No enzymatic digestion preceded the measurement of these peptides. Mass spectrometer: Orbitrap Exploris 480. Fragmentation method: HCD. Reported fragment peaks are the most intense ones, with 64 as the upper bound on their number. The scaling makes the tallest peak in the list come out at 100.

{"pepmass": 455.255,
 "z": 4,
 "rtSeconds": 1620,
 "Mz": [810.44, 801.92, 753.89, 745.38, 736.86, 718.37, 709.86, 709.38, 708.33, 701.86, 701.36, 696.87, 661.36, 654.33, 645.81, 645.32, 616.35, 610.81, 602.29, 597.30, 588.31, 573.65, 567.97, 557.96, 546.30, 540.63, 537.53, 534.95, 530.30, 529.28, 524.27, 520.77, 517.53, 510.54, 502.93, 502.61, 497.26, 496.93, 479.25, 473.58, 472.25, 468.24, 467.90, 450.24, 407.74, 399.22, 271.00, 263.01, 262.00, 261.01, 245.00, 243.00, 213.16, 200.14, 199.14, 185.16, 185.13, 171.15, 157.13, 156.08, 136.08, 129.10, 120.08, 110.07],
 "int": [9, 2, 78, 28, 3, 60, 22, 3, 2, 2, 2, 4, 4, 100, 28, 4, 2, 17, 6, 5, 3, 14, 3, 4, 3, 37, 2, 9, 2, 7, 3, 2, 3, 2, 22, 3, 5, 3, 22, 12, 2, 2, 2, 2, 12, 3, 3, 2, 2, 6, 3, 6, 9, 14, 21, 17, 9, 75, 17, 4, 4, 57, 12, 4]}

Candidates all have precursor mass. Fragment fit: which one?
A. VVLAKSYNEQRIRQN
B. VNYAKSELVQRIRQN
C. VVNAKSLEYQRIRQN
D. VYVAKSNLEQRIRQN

Chosen: A (VVLAKSYNEQRIRQN). b and y ion matches: 14 for A, 3 for B, 7 for C and 4 for D.

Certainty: very high, 99%
Peak assignments: 530.30 = y4, 407.74 = y6^2 +QR, 472.25 = y7^2 +E, 529.28 = y8^2 +N, 610.81 = y9^2 +Y, 654.33 = y10^2 +S, 718.37 = y11^2 +K, 479.25 = y11^3, 753.89 = y12^2 +A, 502.93 = y12^3, 810.44 = y13^2 +L, 540.63 = y13^3, 573.65 = y14^3 +V, 199.14 = b2 +VV, 399.22 = y6-17^2, 520.77 = y8-17^2, 602.29 = y9-17^2, 645.32 = y10-18^2, 645.81 = y10-17^2, 709.38 = y11-18^2, 709.86 = y11-17^2, 745.38 = y12-17^2, 801.92 = y13-17^2, 171.15 = a2, 157.13 = internal LA-28, 185.13 = internal LA, 185.16 = internal VL-28, 200.14 = internal AK, 213.16 = internal VL, 136.08 = Imm-Y